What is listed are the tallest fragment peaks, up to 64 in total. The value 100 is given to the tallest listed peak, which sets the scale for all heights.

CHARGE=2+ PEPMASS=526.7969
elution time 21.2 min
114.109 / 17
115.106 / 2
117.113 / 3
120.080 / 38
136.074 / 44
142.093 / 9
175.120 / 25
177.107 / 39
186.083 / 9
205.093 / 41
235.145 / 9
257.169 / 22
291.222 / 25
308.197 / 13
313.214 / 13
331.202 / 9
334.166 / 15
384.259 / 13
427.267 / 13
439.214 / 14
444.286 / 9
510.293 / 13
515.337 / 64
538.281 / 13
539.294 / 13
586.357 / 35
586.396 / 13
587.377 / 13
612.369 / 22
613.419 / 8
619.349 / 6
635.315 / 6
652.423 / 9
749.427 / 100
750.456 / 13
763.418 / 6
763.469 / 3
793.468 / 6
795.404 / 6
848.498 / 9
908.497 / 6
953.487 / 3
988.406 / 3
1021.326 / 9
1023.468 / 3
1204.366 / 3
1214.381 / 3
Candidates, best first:
#1 GFVYAALGVR (99%)
Mods: none
Chemical formula: C50H77N13O12
Calculated mass: 1051.5815 Da
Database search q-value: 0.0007
Protein: Desiccation-related protein PCC13-62-like protein (COLO4_23383, A0A1R3IH37)
Location: 138-147
Order taken from the database: G1-F2, G8-V9
Matched peaks: 120.080 (F immonium), 136.074 (Y immonium), 175.120 (y1), 177.107 (a2), 205.093 (b2), 257.169 (y2-NH3), 331.202 (y3), 427.267 (y4-NH3), 444.286 (y4), 515.337 (y5), 538.281 (b5), 586.357 (y6), 749.427 (y7), 848.498 (y8)

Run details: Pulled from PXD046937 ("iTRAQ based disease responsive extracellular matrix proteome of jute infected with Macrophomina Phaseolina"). Taxonomy: Corchorus olitorius. The sample was digested using trypsin. Instrument used: TripleTOF 6600.